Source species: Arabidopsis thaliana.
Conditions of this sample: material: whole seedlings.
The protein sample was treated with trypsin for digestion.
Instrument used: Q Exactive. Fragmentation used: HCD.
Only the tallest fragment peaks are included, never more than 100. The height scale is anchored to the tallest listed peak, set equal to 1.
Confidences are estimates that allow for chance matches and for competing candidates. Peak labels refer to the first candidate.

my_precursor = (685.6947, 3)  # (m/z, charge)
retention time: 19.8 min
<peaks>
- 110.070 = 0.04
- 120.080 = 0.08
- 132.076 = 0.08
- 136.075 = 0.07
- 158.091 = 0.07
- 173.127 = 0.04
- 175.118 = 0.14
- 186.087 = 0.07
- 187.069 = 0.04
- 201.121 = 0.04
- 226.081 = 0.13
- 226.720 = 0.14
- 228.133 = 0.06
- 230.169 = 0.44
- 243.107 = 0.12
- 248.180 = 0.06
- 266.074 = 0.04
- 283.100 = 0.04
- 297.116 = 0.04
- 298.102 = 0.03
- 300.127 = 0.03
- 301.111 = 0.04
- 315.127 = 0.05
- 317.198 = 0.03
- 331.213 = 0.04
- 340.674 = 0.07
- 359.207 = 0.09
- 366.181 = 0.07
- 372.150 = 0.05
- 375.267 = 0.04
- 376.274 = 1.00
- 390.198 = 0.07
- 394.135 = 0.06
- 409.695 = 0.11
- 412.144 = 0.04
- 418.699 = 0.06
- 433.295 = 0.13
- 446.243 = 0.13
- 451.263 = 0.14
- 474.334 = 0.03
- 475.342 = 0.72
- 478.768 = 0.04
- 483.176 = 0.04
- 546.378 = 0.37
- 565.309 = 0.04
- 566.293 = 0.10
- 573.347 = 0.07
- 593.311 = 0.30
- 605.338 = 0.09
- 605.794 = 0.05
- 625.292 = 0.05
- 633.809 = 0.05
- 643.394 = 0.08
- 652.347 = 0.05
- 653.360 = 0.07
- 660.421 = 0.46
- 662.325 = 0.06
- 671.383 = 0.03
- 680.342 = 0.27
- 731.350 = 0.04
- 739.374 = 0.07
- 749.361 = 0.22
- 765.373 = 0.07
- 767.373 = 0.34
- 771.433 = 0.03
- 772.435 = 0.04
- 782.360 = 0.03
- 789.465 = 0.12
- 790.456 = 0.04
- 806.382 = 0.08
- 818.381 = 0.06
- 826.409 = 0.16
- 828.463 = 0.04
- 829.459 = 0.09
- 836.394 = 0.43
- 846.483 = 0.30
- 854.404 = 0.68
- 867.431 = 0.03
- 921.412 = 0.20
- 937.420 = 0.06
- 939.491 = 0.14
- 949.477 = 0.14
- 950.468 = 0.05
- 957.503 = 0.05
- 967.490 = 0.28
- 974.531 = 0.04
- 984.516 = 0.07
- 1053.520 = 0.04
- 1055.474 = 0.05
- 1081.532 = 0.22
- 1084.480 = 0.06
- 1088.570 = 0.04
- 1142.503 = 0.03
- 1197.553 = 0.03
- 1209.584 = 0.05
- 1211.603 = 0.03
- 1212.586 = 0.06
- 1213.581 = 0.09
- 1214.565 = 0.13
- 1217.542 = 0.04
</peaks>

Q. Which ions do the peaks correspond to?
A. 120.080 is immonium F; 158.091 is internal QG-CO; 173.127 is internal SL-CO; 186.087 is internal QG; 187.069 is internal GE; 201.121 is internal SL; 228.133 is internal LN; 230.169 is cleaved tag; 243.107 is internal NQ; 283.100 is internal GEN-H2O; 297.116 is internal QGE-H2O; 300.127 is internal NQG; 301.111 is internal GEN; 315.127 is internal QGE; 331.213 is a1; 359.207 is b1; 372.150 is internal GENA; 376.274 is y1; 446.243 is b2; 475.342 is y2; 478.768 is y7-H2O²⁺; 546.378 is y3; 566.293 is y14³⁺; 593.311 is b3; 643.394 is y4-NH3; 652.347 is a4; 660.421 is y4; 662.325 is b4-H2O; 680.342 is b4; 739.374 is a5; 749.361 is b5-H2O; 767.373 is b5; 772.435 is y5-NH3; 789.465 is y5; 790.456 is y5 13C; 826.409 is a6; 829.459 is y6-NH3; 836.394 is b6-H2O; 846.483 is y6; 854.404 is b6; 939.491 is a7; 949.477 is b7-H2O; 950.468 is b7-H2O 13C; 967.490 is b7; 1081.532 is b8; 1209.584 is b9

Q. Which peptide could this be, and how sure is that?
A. {"(+229.16)-ESFSSSLNQGENAVK(+229.16)": "very strong"}